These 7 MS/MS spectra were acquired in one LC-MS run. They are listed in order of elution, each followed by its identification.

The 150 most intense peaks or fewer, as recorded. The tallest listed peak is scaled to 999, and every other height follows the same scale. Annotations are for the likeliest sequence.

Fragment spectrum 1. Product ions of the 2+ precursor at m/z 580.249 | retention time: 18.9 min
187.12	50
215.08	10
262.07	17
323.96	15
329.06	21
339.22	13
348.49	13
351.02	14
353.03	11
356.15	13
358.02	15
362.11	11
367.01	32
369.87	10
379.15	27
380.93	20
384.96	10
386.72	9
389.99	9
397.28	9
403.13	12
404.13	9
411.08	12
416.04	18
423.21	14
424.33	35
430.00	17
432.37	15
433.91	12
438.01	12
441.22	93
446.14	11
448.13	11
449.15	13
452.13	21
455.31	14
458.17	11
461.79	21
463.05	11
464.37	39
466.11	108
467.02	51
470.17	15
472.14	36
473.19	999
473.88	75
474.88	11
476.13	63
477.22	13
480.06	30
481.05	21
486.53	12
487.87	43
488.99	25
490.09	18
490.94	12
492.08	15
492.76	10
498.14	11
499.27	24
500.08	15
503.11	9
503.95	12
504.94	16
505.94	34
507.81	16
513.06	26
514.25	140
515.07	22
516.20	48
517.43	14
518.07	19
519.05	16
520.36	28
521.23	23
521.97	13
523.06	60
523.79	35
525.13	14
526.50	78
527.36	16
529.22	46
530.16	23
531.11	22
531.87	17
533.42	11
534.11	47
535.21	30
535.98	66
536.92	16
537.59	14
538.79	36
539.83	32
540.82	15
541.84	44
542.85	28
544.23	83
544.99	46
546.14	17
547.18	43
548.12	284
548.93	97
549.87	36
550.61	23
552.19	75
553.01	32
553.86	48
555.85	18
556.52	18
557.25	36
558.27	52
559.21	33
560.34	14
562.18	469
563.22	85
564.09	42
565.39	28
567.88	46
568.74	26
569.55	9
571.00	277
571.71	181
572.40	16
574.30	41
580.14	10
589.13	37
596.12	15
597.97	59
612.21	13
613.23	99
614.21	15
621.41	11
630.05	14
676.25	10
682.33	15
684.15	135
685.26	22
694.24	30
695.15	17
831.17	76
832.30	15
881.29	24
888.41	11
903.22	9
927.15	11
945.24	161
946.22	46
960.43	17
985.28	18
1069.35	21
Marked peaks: 473.19 y8(2+); 571.00 precursor-18(2+); 945.24 y8; 466.11 y4; 831.17 y7; 187.12 a2; 946.22 y8 iso1; 694.24 b6; 379.15 y3; 329.06 b3; 695.15 b6 iso1; 832.30 y7 iso1
Best candidate: TLNM[Dioxidation]AMSGM[Oxidation]R
Confidence: good, 90%
Formula: C43H78N14O17S3
Share of listed intensity explained: 28%
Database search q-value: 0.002
Precursor neutral mass: 1158.483 Da

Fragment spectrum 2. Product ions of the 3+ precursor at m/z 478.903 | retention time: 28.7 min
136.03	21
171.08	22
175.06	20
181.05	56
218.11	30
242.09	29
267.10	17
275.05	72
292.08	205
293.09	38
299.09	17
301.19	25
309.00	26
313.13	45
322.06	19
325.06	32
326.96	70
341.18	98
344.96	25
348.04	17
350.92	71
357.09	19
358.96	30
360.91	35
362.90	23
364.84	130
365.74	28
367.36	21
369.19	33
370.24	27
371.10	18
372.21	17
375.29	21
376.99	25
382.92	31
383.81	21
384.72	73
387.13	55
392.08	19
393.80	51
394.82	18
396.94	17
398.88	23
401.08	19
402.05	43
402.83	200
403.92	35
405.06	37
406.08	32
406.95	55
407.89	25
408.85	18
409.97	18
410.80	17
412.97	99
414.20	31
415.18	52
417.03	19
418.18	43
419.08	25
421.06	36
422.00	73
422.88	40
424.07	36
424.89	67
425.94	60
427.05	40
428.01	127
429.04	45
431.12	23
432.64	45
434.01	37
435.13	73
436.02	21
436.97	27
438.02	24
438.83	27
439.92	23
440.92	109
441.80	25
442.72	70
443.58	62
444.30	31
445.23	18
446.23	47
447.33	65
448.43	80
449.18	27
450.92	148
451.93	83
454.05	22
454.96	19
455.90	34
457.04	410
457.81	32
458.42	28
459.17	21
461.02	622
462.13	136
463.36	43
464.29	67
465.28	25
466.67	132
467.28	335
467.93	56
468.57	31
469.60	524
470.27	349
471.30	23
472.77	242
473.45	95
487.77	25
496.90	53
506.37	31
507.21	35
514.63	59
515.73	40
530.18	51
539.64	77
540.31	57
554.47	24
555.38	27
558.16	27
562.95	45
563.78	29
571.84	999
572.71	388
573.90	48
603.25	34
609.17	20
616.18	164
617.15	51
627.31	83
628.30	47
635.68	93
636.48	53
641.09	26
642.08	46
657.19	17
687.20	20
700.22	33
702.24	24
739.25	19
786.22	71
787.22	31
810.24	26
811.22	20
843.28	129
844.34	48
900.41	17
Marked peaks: 571.84 y10(2+); 472.77 precursor-18(3+); 292.08 b2; 450.92 y8(2+); 635.68 y11(2+); 627.31 y11-17(2+) or y11-18(2+)
Best candidate: YQNQSIAAHVM[Oxidation]R as its M+1 isotope
Confidence: firm, 98%
Formula: C60H96N20O19S
Share of listed intensity explained: 17%
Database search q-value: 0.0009
Precursor neutral mass: 1433.687 Da (M+1 peak)

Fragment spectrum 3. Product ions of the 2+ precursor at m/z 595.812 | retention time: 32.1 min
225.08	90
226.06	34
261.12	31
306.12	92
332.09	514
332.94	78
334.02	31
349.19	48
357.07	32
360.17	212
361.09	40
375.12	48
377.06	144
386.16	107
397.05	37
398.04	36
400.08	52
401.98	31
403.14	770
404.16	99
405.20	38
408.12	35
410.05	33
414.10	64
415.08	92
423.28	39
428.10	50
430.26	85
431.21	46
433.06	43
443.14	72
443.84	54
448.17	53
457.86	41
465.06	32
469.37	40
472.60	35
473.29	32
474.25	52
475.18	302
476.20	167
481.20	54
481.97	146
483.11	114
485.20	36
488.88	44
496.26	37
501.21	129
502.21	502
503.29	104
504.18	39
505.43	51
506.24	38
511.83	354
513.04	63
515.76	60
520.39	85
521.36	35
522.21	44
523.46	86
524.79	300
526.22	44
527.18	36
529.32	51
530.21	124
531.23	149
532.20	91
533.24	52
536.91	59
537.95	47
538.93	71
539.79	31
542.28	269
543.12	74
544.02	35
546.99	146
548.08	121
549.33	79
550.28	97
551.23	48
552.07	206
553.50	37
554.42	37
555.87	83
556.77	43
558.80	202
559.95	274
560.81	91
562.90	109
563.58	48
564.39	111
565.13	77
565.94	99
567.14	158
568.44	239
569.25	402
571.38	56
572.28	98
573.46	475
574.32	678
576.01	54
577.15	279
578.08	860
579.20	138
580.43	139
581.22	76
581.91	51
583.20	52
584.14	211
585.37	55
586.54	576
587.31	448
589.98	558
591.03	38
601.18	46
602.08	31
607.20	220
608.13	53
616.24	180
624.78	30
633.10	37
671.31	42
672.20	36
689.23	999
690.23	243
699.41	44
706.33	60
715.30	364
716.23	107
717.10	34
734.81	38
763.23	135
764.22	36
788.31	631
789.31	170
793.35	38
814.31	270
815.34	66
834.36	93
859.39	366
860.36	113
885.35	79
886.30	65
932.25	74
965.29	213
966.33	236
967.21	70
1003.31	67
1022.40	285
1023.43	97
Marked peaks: 689.23 y6; 403.14 b4; 788.31 y7; 586.54 precursor-18(2+); 332.09 b3; 502.21 b5; 859.39 y8; 511.83 y9(2+); 475.18 y4; 1022.40 y9; 690.23 y6 iso1; 360.17 y3; 789.31 y7 iso1; 860.36 y8 iso1; 503.29 b5 iso1; 404.16 b4 iso1; 1023.43 y9 iso1; 430.26 y8(2+); 583.20 b6-18; 375.12 a4; 601.18 b6; 671.31 y6-18; 361.09 y3 iso1
Best candidate: [Delta:H(2)C(2)]-AAYAVVDDGKR
Confidence: good, 85%
Runners-up: another sequence or form (speculative, 15%)
Share of listed intensity explained: 32%
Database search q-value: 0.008
Precursor neutral mass: 1189.609 Da

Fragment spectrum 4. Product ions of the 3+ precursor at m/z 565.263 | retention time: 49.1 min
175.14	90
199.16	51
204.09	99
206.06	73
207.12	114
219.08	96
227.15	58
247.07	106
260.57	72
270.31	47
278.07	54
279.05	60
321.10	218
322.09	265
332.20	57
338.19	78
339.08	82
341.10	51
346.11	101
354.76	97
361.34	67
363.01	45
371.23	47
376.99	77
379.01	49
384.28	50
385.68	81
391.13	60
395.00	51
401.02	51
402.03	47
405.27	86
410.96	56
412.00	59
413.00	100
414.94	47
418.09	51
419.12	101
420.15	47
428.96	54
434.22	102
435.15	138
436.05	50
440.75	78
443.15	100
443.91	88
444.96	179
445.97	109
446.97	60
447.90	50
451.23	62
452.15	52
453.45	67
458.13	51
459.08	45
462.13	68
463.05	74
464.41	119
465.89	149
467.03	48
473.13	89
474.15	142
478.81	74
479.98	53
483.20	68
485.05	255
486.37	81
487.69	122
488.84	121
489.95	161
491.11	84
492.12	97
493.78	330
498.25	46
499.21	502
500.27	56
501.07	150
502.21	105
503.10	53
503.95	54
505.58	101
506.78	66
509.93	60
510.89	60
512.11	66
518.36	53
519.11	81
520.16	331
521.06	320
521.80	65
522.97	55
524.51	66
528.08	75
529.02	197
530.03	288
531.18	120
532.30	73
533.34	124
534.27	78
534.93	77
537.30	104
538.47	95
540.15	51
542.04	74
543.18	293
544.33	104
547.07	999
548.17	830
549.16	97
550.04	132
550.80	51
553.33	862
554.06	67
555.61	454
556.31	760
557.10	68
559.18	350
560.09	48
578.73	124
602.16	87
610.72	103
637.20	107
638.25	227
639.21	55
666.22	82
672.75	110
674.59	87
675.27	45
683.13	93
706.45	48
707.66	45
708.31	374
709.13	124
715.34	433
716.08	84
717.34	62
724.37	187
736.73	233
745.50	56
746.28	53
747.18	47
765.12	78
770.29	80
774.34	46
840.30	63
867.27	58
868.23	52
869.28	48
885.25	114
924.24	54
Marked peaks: 708.31 b6; 559.18 precursor-18(3+); 520.16 y5; 493.78 y9(2+); 638.25 b11(2+); 724.37 y13(2+); 474.15 b4; 709.13 b6 iso1; 885.25 y8; 637.20 b5; 247.07 b2; 610.72 y11(2+); 419.12 y4; 346.11 b3; 443.15 y8(2+); 204.09 y2; 219.08 a2; 683.13 y6; 405.27 b7(2+); 385.68 y7(2+); 770.29 y7; 332.20 y3
Best candidate: FVVQYATDSM[Dioxidation]TSQGK
Confidence: good, 90%
Formula: C72H112N18O27S
Share of listed intensity explained: 18%
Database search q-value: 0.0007
Precursor neutral mass: 1692.767 Da

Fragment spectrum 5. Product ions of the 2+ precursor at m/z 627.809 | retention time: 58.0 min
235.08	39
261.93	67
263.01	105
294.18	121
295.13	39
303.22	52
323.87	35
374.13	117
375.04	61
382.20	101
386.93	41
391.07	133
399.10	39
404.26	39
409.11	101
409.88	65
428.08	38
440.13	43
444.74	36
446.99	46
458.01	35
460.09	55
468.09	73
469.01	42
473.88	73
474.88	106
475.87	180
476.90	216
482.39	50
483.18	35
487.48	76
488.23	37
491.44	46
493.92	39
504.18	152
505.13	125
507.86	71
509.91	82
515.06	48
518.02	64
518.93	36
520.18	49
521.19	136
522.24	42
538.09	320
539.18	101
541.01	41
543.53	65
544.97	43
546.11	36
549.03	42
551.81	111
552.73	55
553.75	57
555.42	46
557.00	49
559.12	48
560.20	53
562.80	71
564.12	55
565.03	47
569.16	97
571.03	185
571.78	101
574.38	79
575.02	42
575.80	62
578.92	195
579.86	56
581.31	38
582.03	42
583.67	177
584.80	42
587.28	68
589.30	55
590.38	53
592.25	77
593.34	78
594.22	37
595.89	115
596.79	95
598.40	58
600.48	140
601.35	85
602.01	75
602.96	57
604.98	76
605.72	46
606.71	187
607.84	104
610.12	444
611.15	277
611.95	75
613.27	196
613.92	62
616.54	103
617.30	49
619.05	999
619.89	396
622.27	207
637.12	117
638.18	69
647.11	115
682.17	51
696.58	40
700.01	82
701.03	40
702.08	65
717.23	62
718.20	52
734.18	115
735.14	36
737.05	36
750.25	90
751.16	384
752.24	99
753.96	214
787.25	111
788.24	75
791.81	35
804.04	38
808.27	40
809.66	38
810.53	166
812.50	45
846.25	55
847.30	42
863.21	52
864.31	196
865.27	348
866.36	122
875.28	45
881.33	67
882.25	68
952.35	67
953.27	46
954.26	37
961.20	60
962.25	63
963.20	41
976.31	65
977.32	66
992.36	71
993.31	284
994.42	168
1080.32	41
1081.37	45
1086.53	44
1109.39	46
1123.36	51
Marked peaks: 619.05 precursor-18(2+); 751.16 y6; 622.27 y5; 864.31 y7 or b7-17; 504.18 b4; 521.19 y4; 391.07 b3; 374.13 y3; 734.18 b6; 263.01 b2; 752.24 y6 iso1; 952.35 b8; 881.33 b7; 717.23 b6-17; 953.27 b8 iso1; 522.24 y4 iso1; 235.08 a2; 735.14 b6 iso1
Best candidate: M[Dioxidation]VQLETFAQR
Confidence: good, 90%
Formula: C53H87N15O18S
Share of listed intensity explained: 21%
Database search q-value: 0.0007
Precursor neutral mass: 1253.603 Da

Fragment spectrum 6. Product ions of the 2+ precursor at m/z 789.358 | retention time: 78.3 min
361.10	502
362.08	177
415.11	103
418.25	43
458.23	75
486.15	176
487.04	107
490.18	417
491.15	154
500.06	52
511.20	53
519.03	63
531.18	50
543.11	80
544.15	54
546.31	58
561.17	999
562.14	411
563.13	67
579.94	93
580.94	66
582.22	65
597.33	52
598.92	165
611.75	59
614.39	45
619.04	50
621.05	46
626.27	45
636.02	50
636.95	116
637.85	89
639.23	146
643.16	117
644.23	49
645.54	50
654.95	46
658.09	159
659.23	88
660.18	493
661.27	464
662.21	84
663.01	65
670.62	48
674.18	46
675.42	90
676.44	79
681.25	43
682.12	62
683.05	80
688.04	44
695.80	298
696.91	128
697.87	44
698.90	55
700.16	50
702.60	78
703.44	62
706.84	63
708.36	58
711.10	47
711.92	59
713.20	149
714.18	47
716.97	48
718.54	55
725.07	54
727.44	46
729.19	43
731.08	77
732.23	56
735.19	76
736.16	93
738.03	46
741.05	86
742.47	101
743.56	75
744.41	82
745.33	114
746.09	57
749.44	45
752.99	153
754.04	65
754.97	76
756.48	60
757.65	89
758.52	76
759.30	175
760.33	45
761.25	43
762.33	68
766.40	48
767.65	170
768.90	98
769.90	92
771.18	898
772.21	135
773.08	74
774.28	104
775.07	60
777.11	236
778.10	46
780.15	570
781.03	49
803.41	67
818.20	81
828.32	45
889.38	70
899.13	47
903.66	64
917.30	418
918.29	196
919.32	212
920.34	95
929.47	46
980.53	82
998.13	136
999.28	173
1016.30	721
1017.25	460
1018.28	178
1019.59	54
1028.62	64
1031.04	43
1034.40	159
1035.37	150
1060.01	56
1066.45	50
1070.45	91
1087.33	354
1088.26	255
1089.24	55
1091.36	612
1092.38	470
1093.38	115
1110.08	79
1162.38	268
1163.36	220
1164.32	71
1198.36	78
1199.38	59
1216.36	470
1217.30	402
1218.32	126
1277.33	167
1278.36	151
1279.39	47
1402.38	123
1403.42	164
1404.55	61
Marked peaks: 561.17 y4; 1016.30 b10; 1091.36 y9; 780.15 precursor-18(2+); 361.10 y2; 660.18 y5; 1216.36 b12; 1092.38 y9 iso1; 1017.25 b10 iso1; 917.30 b9; 490.18 y3; 562.14 y4 iso1; 1217.30 b12 iso1; 1087.33 b11; 695.80 y12(2+); 1162.38 y10; 1088.26 b11 iso1; 1163.36 y10 iso1; 919.32 y7; 918.29 b9 iso1; 362.08 y2 iso1; 486.15 b5; 759.30 y6; 1277.33 y11; 1034.40 y8; 658.09 b7; 491.15 y3 iso1; 1278.36 y11 iso1; 639.23 y11(2+); 1402.38 b13; 643.16 y5-17; 415.11 b4; 920.34 y7 iso1; 659.23 b7 iso1; 818.20 b8; 543.11 b6; 1198.36 b12-18; 1199.38 b12-18 iso1; 644.23 y5-17 iso1; 760.33 y6 iso1
Best candidate: DALDAGDC[Carbamidomethyl]VVAEWR as its M+1 isotope
Confidence: good, 90%
Formula: C66H101N19O24S
Share of listed intensity explained: 54%
Precursor neutral mass: 1576.701 Da (M+1 peak)

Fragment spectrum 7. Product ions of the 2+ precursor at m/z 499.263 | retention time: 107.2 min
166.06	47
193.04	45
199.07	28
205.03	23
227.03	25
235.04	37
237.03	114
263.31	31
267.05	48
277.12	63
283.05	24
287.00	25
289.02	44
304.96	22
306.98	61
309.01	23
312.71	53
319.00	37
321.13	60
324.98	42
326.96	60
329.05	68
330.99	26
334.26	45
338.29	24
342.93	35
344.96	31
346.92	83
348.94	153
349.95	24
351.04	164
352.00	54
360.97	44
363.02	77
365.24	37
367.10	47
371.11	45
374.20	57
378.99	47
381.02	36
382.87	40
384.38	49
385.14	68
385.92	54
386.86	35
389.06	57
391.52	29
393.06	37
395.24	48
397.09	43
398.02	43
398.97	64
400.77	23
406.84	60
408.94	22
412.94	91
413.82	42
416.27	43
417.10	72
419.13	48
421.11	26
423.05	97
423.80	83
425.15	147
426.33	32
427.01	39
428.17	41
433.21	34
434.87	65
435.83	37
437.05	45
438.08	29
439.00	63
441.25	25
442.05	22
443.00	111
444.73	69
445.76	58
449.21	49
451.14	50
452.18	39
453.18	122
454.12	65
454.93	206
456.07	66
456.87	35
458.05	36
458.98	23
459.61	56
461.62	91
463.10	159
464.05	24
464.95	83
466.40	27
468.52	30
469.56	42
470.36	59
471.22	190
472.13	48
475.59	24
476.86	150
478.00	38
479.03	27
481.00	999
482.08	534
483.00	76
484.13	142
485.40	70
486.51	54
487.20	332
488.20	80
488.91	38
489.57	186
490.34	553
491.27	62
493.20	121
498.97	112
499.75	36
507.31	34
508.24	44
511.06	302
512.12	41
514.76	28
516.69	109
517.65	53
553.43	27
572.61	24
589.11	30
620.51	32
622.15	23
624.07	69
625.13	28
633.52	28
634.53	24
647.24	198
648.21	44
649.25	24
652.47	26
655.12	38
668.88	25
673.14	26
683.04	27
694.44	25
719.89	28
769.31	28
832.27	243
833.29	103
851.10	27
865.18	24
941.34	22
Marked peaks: 490.34 precursor-18(2+); 487.20 b4; 511.06 y5; 832.27 b8; 647.24 b5; 351.04 y4; 237.03 y2; 833.29 b8 iso1; 488.20 b4 iso1; 374.20 b3; 352.00 y4 iso1; 166.06 y1; 648.21 b5 iso1; 512.12 y5 iso1; 199.07 a2; 227.03 b2
Best candidate: ILFIC[Carbamidomethyl]GGAF
Confidence: good, 95%
Formula: C48H72N10O11S
Share of listed intensity explained: 22%
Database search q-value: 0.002
Precursor neutral mass: 996.511 Da

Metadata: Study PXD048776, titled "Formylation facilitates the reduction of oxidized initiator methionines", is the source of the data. The sample derives from Escherichia coli. Recorded for this sample: method: C18 nanoLC, Orbitrap Fusion Lumos, positive mode, DDA CID. Protease: trypsin. The technique used to fragment the peptides was CID. Fragment masses are of low resolution, good to about 0.5 m/z.